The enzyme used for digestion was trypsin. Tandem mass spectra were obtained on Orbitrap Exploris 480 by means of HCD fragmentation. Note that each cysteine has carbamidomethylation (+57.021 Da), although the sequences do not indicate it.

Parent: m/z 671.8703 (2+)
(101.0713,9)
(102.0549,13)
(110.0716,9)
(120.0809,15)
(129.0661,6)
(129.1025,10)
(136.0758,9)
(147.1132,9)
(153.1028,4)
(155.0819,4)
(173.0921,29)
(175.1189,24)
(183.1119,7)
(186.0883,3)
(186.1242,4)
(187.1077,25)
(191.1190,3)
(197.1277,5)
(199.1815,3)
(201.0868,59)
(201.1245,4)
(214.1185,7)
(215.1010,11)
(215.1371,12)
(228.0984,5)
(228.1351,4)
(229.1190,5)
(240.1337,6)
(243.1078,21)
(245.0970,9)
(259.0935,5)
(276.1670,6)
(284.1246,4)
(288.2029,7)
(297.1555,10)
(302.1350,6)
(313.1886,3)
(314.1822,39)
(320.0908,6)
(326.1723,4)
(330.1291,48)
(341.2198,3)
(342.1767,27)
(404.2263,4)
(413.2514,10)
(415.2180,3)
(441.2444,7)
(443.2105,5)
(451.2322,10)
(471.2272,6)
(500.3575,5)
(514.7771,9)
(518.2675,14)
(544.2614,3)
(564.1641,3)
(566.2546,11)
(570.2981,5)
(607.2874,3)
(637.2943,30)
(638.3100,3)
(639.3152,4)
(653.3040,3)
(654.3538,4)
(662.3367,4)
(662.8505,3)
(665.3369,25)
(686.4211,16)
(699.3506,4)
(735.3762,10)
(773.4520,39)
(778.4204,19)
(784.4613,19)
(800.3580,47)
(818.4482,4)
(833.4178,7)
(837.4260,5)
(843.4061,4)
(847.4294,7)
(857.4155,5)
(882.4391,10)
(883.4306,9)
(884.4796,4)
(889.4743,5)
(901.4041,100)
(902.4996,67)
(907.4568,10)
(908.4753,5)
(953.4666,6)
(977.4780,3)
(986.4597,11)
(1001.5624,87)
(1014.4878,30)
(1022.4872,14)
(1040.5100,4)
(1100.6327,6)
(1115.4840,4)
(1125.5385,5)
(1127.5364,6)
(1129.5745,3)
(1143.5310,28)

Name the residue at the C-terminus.
Arginine, i.e. R.

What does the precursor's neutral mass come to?
Applying (m/z − 1.00728) × 2 yields 1341.726 Da.

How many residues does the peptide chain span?
14 residues.

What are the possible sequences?
1) GAGGVVESGELVIR - confident

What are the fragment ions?
101.07 [a2] | 102.05 [imm(E)] | 129.07 [b2] | 175.12 [y1] | 186.09 [b3] | 214.12 [internal-GGV] | 243.11 [b4] | 288.20 [y2] | 313.19 [internal-GGVV] | 314.18 [a5] | 342.18 [b5] | 413.25 [a6] | 415.22 [internal-VVES] | 441.24 [b6] | 500.36 [y4] | 639.32 [b8-H2O] | 686.42 [y6] | 773.45 [y7] | 884.48 [y8-H2O] | 902.50 [y8] | 1001.56 [y9] | 1100.63 [y10]
Likely interfering peptide: AEEITYADFER, 2+, precursor 672.31. Ions: 201.09 [b2] | 330.13 [b3] | 443.21 [b4] | 451.23 [y3] | 544.26 [b5] | 566.25 [y4] | 637.29 [y5] | 800.36 [y6] | 901.40 [y7] | 1014.49 [y8] | 1143.53 [y9]